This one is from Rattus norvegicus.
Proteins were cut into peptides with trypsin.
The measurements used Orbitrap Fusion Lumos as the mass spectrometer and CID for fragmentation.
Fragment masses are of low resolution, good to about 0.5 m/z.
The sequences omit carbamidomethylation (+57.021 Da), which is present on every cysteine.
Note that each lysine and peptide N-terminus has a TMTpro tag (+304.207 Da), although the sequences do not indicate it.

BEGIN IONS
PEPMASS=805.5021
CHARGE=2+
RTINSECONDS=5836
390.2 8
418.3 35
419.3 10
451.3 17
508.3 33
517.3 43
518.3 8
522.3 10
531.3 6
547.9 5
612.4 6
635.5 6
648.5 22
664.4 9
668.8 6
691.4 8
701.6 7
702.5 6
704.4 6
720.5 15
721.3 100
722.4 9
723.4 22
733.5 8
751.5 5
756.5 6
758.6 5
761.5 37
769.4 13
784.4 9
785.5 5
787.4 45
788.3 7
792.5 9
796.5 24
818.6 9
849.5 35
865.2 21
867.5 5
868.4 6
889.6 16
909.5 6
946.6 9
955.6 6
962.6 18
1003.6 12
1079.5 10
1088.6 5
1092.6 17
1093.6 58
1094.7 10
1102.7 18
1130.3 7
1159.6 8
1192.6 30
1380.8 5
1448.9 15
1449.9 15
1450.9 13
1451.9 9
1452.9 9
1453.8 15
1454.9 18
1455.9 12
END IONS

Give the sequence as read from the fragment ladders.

Precursor m/z 805.5021, charge 2+, neutral mass 1608.990 Da.

The y ladder begins at 19.018 (water plus a proton) and is read from the C-terminus:
y1 451.3: +432.3 = K(+304.21)
y2 508.3: +57.0 = G
y(n) 664.4: +156.1 = perhaps R, or G + V (order unknown)
y(n) 721.3: +56.9 = G
y(n) 792.5: +71.2 = A
y(n) 849.5: +57.0 = G
y(n) 962.6: +113.1 = L/I
y(n) 1093.6: +131.0 = M
y(n) 1192.6: +99.0 = V
The whole peptide (MH+) lies 417.4 above the last y ion, matching L/I with the terminal +304.21

The b series goes from the N-terminus, and its starting value is a proton (1.007):
b1 418.3: +417.3 = L/I with the terminal +304.21
b2 517.3: +99.0 = V
b3 648.5: +131.2 = M
b4 761.5: +113.0 = L/I
b5 818.6: +57.1 = G
b6 889.6: +71.0 = A
b7 946.6: +57.0 = G
b8 1003.6: +57.0 = G
b9 1102.7: +99.1 = V
b10 1159.6: +56.9 = G
Beyond the last b ion, up to the whole peptide (MH+, less water): 432.4 = K(+304.21)

The peptide in the match is LVMLGAGGVGK, at 1608.988 Da by calculation. The ladders do not distinguish L from I.

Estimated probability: 99%
Fragment annotation:
y(5): 721.3
y(9): 1093.6
b(2): 517.3
b(4): 761.5
b(1): 418.3
y(7): 849.5
y(2): 508.3
y(10): 1192.6
parent-H2O++: 796.5
b(3): 648.5
b(9): 1102.7
y(8): 962.6
y(1): 451.3
b(6): 889.6
b(8): 1003.6
b(1) isotope: 419.3
y(9) isotope: 1094.7
y(5) isotope: 722.4
b(5): 818.6
b(7): 946.6
y(6): 792.5
y(4): 664.4
b(10): 1159.6
a(1): 390.2
b(2) isotope: 518.3
a(4): 733.5
y(5)-NH3: 704.4